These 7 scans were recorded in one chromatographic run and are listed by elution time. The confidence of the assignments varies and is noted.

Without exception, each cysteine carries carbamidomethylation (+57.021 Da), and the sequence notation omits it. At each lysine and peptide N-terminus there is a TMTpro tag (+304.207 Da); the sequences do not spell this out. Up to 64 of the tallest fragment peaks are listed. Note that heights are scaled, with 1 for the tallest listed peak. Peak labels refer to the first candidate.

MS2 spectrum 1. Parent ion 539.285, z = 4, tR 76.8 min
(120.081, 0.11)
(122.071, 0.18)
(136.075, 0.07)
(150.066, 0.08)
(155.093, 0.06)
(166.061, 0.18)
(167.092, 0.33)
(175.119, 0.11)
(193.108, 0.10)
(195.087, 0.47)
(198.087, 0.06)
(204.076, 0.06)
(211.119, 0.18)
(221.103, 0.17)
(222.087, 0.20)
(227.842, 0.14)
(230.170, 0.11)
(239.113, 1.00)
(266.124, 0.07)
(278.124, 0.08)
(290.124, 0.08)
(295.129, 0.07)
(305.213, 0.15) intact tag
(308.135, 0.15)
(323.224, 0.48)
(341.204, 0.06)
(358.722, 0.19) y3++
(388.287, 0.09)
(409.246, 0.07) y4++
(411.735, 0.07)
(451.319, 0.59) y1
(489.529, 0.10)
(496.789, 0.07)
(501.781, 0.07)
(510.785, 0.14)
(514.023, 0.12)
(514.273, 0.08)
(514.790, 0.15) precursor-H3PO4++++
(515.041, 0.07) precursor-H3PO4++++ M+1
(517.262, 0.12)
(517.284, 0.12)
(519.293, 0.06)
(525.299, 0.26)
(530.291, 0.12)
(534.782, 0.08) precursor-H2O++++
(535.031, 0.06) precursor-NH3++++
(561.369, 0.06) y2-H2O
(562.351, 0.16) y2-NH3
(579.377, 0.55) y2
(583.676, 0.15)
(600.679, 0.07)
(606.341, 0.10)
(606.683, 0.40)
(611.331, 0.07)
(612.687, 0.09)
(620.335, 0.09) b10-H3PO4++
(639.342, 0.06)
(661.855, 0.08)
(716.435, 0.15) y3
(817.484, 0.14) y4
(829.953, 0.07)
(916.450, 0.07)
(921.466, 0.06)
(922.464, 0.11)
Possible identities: {"THSAGTS[+79.9663]PTITHQK": "unlikely", "T[+79.9663]HSAGTSPTITHQK": "unlikely", "THS[+79.9663]AGTSPTITHQK": "unlikely", "THSAGT[+79.9663]SPTITHQK": "unlikely"}
These differ only in where the modification sits.
From protein: Insulin receptor substrate 1 (IRS1, P35568) | Species: Homo sapiens

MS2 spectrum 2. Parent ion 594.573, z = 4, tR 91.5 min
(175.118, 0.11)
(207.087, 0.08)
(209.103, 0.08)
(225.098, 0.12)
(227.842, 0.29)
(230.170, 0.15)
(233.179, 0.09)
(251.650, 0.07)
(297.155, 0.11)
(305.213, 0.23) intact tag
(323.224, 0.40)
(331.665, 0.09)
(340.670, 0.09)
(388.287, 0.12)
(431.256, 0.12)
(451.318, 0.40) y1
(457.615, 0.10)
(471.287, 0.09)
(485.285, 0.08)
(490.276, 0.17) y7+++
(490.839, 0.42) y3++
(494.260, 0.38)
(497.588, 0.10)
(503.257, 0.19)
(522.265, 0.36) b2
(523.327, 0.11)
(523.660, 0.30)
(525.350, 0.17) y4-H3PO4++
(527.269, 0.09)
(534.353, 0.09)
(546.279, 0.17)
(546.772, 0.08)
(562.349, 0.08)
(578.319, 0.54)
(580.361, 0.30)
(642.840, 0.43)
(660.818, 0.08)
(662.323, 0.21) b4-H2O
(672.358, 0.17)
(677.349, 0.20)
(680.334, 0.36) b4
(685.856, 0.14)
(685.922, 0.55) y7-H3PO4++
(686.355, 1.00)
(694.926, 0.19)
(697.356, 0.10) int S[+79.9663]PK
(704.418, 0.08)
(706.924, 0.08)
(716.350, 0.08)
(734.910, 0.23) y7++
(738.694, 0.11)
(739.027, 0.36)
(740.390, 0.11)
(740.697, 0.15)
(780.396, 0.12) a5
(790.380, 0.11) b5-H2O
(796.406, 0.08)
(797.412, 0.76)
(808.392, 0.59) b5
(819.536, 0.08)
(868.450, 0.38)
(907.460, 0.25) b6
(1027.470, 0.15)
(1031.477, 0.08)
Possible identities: {"GCASQVPSHS[+79.9663]PKK": "probable"}
PTMs: phosphorylation on S10 | Formula: C81[13C]21H171N22[15N]6O31PS | Calculated mass: 2374.2650 Da | From protein: Zinc finger and SCAN domain-containing protein 10 (ZSCAN10, Q96SZ4) | Species: Homo sapiens

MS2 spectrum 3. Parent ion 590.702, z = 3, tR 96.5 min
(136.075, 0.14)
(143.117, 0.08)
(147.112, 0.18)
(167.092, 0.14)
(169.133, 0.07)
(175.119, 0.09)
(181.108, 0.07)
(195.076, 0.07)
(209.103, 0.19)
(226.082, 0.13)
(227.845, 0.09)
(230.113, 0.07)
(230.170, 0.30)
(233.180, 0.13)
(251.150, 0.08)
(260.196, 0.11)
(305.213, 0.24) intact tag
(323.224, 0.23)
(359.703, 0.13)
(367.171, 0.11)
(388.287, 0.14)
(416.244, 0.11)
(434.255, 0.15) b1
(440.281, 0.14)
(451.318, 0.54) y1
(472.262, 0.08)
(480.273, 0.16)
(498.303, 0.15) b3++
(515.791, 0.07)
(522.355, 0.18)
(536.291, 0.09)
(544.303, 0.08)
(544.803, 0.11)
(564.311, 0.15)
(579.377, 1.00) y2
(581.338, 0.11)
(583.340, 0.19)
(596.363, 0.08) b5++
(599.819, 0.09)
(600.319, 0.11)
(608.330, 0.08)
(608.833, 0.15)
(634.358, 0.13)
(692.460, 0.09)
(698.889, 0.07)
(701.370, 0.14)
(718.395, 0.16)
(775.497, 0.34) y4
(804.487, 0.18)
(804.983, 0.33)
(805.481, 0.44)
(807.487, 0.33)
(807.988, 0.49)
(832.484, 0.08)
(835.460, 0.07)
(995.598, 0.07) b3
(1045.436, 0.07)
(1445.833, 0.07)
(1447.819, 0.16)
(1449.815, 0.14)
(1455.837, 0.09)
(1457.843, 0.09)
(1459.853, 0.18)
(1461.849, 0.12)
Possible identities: {"EKEPVQK": "probable"}
PTMs: only the fixed ones | Formula: C61[13C]21H139N13[15N]6O22 | Calculated mass: 1769.0869 Da | From protein: Protein Jumonji (JARID2, Q92833) | Species: Homo sapiens

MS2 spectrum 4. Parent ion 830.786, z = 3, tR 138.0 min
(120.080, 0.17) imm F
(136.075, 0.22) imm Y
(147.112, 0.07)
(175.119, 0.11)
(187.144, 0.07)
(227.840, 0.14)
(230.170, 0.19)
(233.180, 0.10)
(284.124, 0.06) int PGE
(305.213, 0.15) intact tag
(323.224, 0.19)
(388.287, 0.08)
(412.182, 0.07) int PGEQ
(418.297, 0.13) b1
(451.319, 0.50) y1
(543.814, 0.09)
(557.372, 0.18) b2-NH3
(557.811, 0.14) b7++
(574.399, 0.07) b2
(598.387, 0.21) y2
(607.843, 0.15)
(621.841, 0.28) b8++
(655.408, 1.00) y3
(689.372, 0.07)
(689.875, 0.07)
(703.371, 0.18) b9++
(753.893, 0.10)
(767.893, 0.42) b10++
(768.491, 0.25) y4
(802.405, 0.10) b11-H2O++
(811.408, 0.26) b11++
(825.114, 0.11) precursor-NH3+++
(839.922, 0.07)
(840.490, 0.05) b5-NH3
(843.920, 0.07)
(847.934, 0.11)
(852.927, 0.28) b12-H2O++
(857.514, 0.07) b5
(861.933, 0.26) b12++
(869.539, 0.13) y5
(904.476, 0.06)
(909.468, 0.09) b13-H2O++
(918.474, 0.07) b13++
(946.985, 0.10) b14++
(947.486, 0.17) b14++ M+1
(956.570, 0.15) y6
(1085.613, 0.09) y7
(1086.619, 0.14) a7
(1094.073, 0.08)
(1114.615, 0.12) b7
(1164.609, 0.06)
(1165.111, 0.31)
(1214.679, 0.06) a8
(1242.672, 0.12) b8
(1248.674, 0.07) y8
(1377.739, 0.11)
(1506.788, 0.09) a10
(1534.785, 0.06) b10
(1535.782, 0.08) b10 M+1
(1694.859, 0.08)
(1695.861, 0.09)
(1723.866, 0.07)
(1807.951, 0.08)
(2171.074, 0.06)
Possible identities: {"IRPGEQEQYESTIGFK": "confident"}
PTMs: only the fixed ones | Formula: C99[13C]14H178N24[15N]4O34 | Calculated mass: 2489.3411 Da | From protein: Protein 4.1 (EPB41, P11171) | Species: Homo sapiens

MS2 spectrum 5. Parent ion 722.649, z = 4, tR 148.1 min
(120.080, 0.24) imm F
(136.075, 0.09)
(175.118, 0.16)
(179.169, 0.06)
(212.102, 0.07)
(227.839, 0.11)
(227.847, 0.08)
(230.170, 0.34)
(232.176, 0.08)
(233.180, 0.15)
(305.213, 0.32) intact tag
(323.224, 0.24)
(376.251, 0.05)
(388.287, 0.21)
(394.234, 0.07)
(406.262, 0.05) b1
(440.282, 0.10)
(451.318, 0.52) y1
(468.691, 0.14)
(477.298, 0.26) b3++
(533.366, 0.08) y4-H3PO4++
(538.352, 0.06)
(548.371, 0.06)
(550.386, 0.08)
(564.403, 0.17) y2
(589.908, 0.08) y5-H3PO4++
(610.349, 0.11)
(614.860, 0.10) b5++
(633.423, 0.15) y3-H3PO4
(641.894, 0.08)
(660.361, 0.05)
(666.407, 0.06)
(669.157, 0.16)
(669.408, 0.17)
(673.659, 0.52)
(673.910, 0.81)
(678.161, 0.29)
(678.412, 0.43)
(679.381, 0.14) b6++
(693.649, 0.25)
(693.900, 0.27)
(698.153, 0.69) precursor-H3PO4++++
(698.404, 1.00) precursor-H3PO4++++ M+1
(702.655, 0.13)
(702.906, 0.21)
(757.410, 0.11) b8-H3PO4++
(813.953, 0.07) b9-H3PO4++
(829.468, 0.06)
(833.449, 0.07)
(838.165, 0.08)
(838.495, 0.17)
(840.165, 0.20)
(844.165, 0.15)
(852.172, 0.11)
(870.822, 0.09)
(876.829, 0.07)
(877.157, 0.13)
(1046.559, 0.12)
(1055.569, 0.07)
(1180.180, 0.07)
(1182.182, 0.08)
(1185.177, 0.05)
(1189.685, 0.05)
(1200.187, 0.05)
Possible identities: {"TKDFQESS[+79.9663]IKS[+79.9663]LK": "possible", "TKDFQES[+79.9663]SIKS[+79.9663]LK": "unlikely"}
These differ only in where the modification sits.
From protein: BRCA1-A complex subunit RAP80 (UIMC1, Q96RL1) | Species: Homo sapiens

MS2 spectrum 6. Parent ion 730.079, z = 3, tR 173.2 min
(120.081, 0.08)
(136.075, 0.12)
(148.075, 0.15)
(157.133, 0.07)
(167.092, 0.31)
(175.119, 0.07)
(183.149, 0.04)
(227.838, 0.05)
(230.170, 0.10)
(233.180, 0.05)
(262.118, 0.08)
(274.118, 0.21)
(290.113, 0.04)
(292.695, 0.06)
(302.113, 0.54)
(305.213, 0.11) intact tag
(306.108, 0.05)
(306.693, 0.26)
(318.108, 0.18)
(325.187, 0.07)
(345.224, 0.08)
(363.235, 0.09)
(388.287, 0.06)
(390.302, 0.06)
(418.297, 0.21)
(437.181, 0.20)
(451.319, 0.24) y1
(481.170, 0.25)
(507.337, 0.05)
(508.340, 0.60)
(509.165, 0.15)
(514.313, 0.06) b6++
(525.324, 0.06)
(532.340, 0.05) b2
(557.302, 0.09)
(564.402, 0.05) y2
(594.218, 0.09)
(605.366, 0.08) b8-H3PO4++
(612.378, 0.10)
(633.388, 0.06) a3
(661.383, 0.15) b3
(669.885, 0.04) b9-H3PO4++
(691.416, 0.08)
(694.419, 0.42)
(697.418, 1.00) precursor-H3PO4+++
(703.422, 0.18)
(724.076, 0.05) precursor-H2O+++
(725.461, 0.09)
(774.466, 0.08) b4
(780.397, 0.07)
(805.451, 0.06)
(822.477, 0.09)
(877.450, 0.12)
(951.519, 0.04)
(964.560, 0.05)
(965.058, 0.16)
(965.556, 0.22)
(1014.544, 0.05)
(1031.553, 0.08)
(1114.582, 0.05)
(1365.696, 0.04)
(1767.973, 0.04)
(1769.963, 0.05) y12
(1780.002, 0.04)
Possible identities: {"NLELPRLS[+79.9663]ETSIK": "probable"}
PTMs: phosphorylation on S8 | Formula: C81[13C]14H165N20[15N]4O31P | Calculated mass: 2187.2161 Da | From protein: LIM domain and actin-binding protein 1 (LIMA1, Q9UHB6) | Species: Homo sapiens

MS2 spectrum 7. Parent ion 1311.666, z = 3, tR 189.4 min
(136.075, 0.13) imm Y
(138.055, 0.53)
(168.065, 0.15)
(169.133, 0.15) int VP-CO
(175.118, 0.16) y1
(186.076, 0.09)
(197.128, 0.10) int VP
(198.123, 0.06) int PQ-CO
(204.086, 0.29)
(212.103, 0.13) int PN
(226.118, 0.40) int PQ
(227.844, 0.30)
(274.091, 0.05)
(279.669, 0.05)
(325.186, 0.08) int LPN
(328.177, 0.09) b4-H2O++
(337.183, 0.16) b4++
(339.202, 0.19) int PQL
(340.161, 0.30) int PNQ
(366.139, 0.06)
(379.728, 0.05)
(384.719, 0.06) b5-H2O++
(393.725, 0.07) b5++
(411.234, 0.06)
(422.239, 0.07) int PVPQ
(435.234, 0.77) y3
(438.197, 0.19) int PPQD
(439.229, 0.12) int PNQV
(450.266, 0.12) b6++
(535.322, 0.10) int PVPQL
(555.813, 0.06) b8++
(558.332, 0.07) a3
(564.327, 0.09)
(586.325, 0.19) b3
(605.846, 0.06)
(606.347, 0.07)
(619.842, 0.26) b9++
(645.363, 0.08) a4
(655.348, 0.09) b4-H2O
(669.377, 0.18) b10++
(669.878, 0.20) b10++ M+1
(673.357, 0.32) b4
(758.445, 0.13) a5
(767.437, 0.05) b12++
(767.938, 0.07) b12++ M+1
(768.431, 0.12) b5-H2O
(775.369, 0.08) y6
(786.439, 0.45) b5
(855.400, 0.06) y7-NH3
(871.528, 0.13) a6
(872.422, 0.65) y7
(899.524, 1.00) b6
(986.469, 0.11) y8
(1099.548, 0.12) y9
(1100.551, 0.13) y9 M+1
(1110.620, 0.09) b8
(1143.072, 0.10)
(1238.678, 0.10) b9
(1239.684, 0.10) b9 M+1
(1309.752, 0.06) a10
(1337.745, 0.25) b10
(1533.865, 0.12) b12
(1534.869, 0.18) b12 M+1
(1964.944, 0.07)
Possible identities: {"GSHSLLPNQVPVPQLPVQSATS[+79.9663]PDLNPPQDPYR": "possible", "GSHSLLPNQVPVPQLPVQS[+79.9663]ATSPDLNPPQDPYR": "unlikely", "GSHSLLPNQVPVPQLPVQSAT[+79.9663]SPDLNPPQDPYR": "unlikely"}
These differ only in where the modification sits.
From protein: Transcription factor 4 (TCF4, P15884) | Species: Homo sapiens

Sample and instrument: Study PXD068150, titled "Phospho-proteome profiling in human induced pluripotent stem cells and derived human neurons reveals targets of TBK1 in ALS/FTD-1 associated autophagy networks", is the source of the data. The sample comes from Homo sapiens. Cell pellets lysed in guanidine HCl, reduced, alkylated, LysC/trypsin digested, TMTpro 18-plex labelled and pooled; TiO2 phosphopeptide enrichment with flow-through kept; high-pH reversed-phase fractionation; Orbitrap LC-MS/MS with HCD MS2. Recorded for this sample: method: TMTpro 18-plex, Orbitrap HCD MS2. Peptides were generated by digestion with trypsin. Fragmented using HCD.